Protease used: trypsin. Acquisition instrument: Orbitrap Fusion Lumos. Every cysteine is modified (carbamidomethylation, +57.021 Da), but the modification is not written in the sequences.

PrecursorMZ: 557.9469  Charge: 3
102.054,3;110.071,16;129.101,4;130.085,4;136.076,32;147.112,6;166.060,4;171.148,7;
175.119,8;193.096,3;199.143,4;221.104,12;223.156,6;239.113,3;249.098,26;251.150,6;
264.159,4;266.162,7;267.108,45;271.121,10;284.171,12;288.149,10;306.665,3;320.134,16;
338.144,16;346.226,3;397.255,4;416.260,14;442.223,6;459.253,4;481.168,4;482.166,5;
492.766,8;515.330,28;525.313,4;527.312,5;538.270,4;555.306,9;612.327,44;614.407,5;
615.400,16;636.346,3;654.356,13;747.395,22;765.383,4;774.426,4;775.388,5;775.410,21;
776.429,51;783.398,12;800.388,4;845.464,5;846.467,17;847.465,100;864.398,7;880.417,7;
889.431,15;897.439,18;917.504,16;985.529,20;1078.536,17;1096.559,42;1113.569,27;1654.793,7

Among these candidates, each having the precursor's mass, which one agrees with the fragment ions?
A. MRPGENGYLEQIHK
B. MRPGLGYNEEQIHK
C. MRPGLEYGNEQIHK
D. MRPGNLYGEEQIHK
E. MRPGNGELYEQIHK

MRPGLGYNEEQIHK (B). In terms of matched b and y ions, the counts are 7 for A, 14 for B, 8 for C, 9 for D and 7 for E.

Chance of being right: 99%
Identified fragments: 102.05 = E immonium; 110.07 = H immonium; 129.10 = y1-H2O+; 130.09 = y1-NH3+; 136.08 = Y immonium; 147.11 = y1+; 266.16 = y2-H2O+; 271.12 = b2-NH3+; 284.17 = y2+; 288.15 = b2+; 306.67 = b6++; 397.26 = y3+; 442.22 = b4+; 525.31 = y4+; 527.31 = a5+; 555.31 = b5+; 612.33 = b6+; 636.35 = y5-H2O+; 654.36 = y5+; 747.40 = a7+; 765.38 = y6-H2O+; 775.39 = b7+; 783.40 = y6+; 880.42 = y7-NH3+; 889.43 = b8+; 897.44 = y7+